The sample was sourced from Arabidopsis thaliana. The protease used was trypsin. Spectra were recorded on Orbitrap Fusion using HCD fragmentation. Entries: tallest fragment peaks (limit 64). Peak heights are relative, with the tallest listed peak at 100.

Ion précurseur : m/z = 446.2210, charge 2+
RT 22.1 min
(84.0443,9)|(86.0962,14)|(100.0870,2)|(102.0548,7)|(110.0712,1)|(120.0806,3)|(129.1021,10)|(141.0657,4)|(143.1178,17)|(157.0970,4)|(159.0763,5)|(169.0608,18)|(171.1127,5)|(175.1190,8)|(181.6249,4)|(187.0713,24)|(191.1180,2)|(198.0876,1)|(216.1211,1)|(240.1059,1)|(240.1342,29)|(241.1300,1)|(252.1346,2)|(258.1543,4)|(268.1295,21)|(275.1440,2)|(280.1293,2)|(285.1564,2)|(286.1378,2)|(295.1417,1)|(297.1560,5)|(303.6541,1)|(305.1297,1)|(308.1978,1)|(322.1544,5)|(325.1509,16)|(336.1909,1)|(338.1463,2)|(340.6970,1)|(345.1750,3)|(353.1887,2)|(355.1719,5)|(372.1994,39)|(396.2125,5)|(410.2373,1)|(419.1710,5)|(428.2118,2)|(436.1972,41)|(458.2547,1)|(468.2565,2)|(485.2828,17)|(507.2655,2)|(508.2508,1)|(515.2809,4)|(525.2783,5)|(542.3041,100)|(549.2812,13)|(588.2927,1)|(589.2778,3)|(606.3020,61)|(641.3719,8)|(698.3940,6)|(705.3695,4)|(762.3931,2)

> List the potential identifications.
1) EGVGLNM(ox)R (very strong, 99%)

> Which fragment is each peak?
imm(E-H2O) at 84.0443; imm(L/I) at 86.0962; a1 at 102.0548; int(GV-CO) at 129.1021; int(GL-CO) at 143.1178; int(GV) at 157.0970; a2 at 159.0763; b2-H2O at 169.0608; int(GL) at 171.1127; y1 at 175.1190; b2 at 187.0713; y2-CH4SO at 258.1543; b3-H2O at 268.1295; y4^2 at 275.1440; int(GLN) at 285.1564; b3 at 286.1378; y5-NH3^2 at 295.1417; y5^2 at 303.6541; y2-NH3 at 305.1297; y2 at 322.1544; b4-H2O at 325.1509; y6^2 at 353.1887; y3-CH4SO at 372.1994; y3-NH3 at 419.1710; y3 at 436.1972; y4-CH4SO at 485.2828; y5-CH4SO at 542.3041; y4 at 549.2812; y5-NH3 at 589.2778; y5 at 606.3020; y6-CH4SO at 641.3719; y7-CH4SO at 698.3940; y6 at 705.3695; y7 at 762.3931

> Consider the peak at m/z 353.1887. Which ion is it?
The m/z 353.1887 peak is y6^2, meaning the last 6 residues (VGLNMR), charge 2+.

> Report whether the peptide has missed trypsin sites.
Count: 0.